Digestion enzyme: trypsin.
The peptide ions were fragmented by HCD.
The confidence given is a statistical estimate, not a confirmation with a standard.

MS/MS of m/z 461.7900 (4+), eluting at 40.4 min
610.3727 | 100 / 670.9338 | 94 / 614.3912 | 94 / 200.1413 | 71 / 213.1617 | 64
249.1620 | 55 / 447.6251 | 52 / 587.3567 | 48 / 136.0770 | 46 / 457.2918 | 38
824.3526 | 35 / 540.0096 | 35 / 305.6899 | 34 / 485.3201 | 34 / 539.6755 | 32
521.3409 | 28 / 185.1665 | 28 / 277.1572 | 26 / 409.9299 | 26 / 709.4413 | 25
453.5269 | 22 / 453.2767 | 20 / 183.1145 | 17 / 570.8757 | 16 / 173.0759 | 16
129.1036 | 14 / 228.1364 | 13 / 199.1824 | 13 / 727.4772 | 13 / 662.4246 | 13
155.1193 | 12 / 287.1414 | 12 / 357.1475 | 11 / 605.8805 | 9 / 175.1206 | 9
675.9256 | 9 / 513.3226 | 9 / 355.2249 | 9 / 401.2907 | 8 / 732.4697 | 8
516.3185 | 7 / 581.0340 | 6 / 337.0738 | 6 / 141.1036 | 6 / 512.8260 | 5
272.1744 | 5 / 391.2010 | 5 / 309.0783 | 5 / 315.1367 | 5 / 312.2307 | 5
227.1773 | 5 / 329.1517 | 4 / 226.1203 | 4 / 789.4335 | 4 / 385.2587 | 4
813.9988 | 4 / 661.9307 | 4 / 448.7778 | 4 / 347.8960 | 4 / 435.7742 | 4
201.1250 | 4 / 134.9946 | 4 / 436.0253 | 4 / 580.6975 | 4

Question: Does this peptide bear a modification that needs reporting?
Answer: No modification to report.

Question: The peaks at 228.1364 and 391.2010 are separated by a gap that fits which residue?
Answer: With a residue mass of 163.0633, tyrosine (Y) matches the gap of 163.0646.

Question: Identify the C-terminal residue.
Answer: That is arginine (R).

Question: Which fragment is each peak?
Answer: y1 +R (175.1206), y8++ (457.2918), y9++ +K (521.3409), y9+++ (347.8960), y10++ +V (570.8757), y11++ +S (614.3912), y11+++ (409.9299), y12++ +I (670.9338), y12+++ (447.6251), y13++ +I (727.4772), y13+++ (485.3201), y14+++ +Y (539.6755), b2 +NL (228.1364), b3 +Y (391.2010), y8-NH3++ (448.7778), y9-NH3++ (512.8260), y11-NH3++ (605.8805), y12-H2O++ (661.9307), y12-NH3++ (662.4246), a2 (200.1413), internal IS-H2O (183.1145), internal II-CO (199.1824), internal IS (201.1250), internal II (227.1773), internal LY-CO (249.1620), internal LY (277.1572), imm. Y (136.0770), y14+++ iso1 (540.0096)

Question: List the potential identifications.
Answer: NLYIISVKGIKGRLNR (prob. 99%)

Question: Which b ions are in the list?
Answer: b2 and b3.